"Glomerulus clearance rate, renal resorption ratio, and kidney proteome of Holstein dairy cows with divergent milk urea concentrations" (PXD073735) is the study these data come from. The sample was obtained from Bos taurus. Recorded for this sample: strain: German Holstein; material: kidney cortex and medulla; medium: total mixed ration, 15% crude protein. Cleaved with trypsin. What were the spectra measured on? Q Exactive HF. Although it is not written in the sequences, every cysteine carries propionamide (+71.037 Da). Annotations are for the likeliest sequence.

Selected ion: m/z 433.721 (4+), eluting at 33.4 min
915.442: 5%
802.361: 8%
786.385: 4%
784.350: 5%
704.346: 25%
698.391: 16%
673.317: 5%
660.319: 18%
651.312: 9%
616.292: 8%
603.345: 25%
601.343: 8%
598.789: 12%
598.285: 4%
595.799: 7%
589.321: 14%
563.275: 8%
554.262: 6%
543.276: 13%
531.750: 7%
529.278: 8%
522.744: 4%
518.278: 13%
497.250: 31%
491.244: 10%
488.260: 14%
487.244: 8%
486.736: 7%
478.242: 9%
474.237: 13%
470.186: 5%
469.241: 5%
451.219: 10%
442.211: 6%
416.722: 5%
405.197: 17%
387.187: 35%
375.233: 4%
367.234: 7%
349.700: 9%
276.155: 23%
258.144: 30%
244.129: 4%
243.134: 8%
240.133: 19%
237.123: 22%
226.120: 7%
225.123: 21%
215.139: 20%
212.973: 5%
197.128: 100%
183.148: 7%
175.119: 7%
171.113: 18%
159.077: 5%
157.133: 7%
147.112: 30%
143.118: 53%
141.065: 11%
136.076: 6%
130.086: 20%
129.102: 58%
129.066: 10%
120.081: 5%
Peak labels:
y1 +K 147.112
y2 +E 276.155
y3 +E 405.197
y4 +I 518.278
y5 +A 589.321
y6 +D 704.346
y7++ +K 416.722
y8++ +D 474.237
y9++ +D 531.750
y10++ +K 595.799
y11++ +E 660.319
y12+++ +L 478.242
y13+++ +G 497.250
b2 +EL 243.134
y1-H2O 129.102
y1-NH3 130.086
y2-H2O 258.144
y3-H2O 387.187
y9-H2O++ 522.744
y11-H2O++ 651.312
b2-H2O 225.123
b10-H2O++ 563.275
b11-H2O++ 598.789
a2 215.139
internal-LG-CO 143.118
internal-LG 171.113
internal-KD 244.129
Putative peptide: ELGLEKDDKDAIEEK, 99%
Molecular formula: C73H122N18O30 | Share of listed intensity explained: 55% | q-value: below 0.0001 | Neutral mass: 1730.855 Da | Stretches of unproven order: E1-L2